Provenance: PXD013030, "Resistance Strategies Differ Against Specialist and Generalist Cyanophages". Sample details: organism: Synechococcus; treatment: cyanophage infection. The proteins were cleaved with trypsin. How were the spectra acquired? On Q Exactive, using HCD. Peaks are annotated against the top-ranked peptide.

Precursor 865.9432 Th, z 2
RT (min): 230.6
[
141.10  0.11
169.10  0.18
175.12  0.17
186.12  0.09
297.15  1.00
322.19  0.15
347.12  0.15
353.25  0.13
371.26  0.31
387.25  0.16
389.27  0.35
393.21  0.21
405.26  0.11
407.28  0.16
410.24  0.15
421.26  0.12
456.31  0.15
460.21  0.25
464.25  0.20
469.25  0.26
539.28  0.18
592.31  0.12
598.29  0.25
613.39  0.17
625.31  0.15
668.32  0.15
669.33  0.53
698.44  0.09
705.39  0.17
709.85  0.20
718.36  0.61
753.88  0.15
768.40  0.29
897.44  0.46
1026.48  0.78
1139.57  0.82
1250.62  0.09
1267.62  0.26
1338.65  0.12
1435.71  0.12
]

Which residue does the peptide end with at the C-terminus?
Arginine, symbol R.

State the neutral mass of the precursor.
1729.872 Da. Working: subtract the proton mass 1.00728 from the m/z, then multiply by 2.

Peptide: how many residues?
Residues: 15.

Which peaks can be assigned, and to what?
int(PAQ) = 297.15, y(9) = 1139.57, y(8) = 1026.48, y(12)++ = 718.36, y(5) = 669.33, y(7) = 897.44, y(6) = 768.40, y(3) = 469.25, y(10) = 1267.62, y(4) = 598.29, b(4) = 393.21, y(12)-NH3++ = 709.85, b(5) = 464.25, int(AP) = 169.10, int(PAQLE) = 539.28, y(1) = 175.12, b(7) = 705.39, y(2) = 322.19, y(10)-H2O++ = 625.31, int(PAQLEE) = 668.32, int(PAQL) = 410.24, y(13)++ = 753.88, b(6) = 592.31, y(12) = 1435.71, int(AP-CO) = 141.10

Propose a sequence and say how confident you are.
[-17.0265]-QIAPAQLEEVAEFFR - 99%

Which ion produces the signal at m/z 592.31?
m/z 592.31 corresponds to b(6), i.e. the first 6 residues (QIAPAQ), charge 1+.

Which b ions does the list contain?
b4, b5, b6 and b7.